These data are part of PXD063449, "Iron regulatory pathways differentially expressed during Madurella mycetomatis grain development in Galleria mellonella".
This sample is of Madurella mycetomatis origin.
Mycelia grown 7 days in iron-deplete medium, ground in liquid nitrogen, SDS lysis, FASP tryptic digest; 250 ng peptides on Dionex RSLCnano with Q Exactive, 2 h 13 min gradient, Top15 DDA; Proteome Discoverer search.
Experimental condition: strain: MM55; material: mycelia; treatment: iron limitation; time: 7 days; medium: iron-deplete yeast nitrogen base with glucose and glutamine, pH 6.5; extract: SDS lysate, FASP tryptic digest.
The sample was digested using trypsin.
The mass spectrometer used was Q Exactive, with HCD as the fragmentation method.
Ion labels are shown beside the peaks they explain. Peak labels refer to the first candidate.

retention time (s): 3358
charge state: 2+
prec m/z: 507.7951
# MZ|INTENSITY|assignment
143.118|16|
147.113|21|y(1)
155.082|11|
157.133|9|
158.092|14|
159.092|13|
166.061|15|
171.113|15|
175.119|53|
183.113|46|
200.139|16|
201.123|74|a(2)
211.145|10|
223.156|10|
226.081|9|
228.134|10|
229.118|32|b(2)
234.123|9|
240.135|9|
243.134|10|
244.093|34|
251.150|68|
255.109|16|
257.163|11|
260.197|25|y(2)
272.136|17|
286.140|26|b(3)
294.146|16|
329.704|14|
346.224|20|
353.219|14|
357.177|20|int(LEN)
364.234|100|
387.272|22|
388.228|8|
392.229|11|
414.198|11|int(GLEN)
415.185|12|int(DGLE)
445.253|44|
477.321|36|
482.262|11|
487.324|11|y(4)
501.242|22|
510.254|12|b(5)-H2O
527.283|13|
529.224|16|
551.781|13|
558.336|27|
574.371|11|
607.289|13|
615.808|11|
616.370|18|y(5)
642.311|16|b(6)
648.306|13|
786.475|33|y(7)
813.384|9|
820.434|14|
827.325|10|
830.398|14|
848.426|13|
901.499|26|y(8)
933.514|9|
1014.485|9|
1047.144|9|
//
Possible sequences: {"LDGLENILK": "99%"}
Mods: none
Precursor mass error: -0.1 ppm
From protein: Importin subunit alpha (MMYC01_206886, A0A175VZ77)
Residues: 441-449
Precursor neutral mass: 1013.576 Da